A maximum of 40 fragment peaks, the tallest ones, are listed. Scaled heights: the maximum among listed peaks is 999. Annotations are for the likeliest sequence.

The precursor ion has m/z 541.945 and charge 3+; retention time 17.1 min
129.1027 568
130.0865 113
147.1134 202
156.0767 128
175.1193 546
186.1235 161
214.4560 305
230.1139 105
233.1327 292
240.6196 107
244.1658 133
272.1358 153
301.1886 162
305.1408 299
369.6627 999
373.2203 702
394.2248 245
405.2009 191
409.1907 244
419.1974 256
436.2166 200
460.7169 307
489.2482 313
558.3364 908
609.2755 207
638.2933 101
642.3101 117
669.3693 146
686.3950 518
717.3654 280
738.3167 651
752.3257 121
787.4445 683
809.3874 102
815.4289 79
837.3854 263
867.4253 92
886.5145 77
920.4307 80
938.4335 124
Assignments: 175.1193 [y1] | 373.2203 [y3] | 558.3364 [y5] | 686.3950 [y6] | 787.4445 [y7] | 394.2248 [y7^2] | 886.5145 [y8] | 272.1358 [b2] | 409.1907 [b3] | 240.6196 [b4^2] | 609.2755 [b5] | 305.1408 [b5^2] | 738.3167 [b6] | 369.6627 [b6^2] | 837.3854 [b7] | 419.1974 [b7^2] | 938.4335 [b8] | 669.3693 [y6-NH3] | 920.4307 [b8-H2O] | 460.7169 [b8-H2O^2] | 809.3874 [a7] | 186.1235 [GK internal] | 230.1139 [TQ internal]
Ranking:
1) RDHAEEVTQGKPTR: 0.99
PTMs: none
Molecular formula: C66H110N24O24
Calculated monoisotopic mass: 1622.8125 Da
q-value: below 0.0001
Protein: Mediator of DNA damage checkpoint protein 1 (Mdc1, Q5PSV9)
Protein positions: 1486-1499
Neutral mass: 1622.813 Da

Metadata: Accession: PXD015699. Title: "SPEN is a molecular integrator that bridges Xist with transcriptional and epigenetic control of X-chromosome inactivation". Sample species: Mus musculus. Sample conditions: material: nuclear extract; extract: GFP-trap immunoprecipitate. Proteolytic enzyme: trypsin. Data were collected with HCD fragmentation on Q Exactive HF-X.